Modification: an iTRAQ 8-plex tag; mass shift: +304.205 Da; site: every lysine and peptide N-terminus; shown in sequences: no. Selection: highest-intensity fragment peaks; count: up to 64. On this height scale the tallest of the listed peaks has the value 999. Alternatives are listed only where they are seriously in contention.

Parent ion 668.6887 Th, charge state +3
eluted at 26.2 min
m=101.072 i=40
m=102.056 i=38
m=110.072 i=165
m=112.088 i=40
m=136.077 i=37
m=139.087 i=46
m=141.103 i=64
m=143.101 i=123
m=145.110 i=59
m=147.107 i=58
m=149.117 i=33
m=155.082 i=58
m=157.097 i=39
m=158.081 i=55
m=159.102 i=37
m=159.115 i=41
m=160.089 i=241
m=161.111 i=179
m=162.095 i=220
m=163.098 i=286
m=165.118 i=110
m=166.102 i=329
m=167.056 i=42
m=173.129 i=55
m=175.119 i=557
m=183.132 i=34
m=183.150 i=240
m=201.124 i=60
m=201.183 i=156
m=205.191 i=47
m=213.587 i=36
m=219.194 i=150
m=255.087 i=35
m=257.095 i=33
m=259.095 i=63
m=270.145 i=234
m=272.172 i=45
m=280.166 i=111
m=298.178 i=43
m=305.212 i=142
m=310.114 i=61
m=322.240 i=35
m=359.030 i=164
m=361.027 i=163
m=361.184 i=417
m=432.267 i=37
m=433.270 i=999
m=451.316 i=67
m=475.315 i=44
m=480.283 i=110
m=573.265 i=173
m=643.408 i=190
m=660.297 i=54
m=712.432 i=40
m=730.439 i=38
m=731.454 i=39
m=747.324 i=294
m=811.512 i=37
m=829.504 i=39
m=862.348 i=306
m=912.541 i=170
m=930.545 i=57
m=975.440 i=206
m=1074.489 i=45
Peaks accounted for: 175.119: y1 +R, 361.184: y3 +GE, 573.265: y5 +PD, 660.297: y6 +S, 747.324: y7 +S, 862.348: y8 +D, 975.440: y9 +L, 1074.489: y10 +V, 433.270: b1 +Q, 643.408: b3 +PI, 730.439: b4 +S, 829.504: b5 +V, 930.545: b6 +T, 712.432: b4-18, 811.512: b5-18, 912.541: b6-18, 173.129: int(IS-28), 201.124: int(IS), 280.166: int(PIS-18), 298.178: int(PIS), 101.072: imm Q, 102.056: imm E, 112.088: imm R-17, 305.212: tag ion
Candidate: QPISVTVLDSSPDGER
Conf.: 99%
PTMs: only the fixed ones | Chemical formula: C78[13C]7H142N23[15N]O31 | Theoretical neutral mass: 2003.0478 Da | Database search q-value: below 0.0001 | Neutral mass: 2003.044 Da | Stretches of unproven order: P2-I3, P12-D13, G14-E15

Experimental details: Sample from Acanthochromis polyacanthus. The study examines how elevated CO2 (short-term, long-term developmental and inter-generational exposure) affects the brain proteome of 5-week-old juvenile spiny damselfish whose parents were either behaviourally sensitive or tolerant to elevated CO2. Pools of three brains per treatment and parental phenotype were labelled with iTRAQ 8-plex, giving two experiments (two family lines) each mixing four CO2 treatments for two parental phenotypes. The sample: material: whole brain; time: juvenile, 5 weeks old; extract: protein, tryptic peptides, SCX fractionated; mixed channels: control and elevated CO2 (short-term, long-term, inter-generational) for sensitive and tolerant parental phenotypes. Cleavage enzyme: trypsin. Source instrument: Q Exactive HF.